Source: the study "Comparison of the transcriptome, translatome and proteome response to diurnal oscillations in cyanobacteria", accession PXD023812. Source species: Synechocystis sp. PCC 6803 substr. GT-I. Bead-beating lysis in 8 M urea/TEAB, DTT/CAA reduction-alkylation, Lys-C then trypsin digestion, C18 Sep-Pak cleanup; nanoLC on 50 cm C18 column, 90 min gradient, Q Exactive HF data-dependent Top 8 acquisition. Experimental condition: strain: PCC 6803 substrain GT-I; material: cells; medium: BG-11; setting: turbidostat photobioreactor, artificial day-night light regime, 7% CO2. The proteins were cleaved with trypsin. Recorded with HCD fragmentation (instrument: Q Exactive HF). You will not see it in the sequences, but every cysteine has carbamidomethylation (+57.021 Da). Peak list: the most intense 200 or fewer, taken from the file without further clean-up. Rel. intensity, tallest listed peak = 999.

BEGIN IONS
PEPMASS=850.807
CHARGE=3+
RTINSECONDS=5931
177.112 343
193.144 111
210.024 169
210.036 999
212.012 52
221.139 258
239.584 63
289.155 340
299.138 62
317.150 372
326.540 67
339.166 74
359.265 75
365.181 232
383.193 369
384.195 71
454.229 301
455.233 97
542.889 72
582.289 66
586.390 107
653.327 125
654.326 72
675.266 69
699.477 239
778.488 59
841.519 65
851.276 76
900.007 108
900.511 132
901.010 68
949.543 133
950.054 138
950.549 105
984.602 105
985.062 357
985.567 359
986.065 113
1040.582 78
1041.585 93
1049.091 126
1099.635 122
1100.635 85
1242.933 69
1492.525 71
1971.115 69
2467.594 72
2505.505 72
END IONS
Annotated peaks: 359.265 [y3+]; 365.181 [b4-H2O+]; 383.193 [b4+]; 384.195 [b4+ 13C]; 454.229 [b5+]; 455.233 [b5+ 13C]; 582.289 [b6+]; 586.390 [y6+]; 653.327 [b7+]; 654.326 [b7+ 13C]; 699.477 [y7+]; 900.007 [y17++]; 900.511 [y17++ 13C]; 901.010 [y17++ 13C2]; 949.543 [y18++]; 984.602 [y10+]; 985.062 [y19++]; 985.567 [y19++ 13C]; 986.065 [y19++ 13C2]; 1040.582 [y20-NH3++]; 1049.091 [y20++]; 1099.635 [y11+]; 1100.635 [y11+ 13C]
Proposed sequence: [-17.0265]-QLTGAQAVELETKVDGDILGGIVIK
P(correct): 90%
Modified residues: cyclisation to pyroglutamate on the N-terminus; Molecular formula: C113H192N28O38; Backbone bonds with an ion: 10 of 24; Protein: ATP synthase subunit delta (atpH, P27180); Measured neutral mass: 2549.399 Da; Order not shown by the fragments: Q1-G4, E9-V14, G16-I18, G20-I22, V23-K25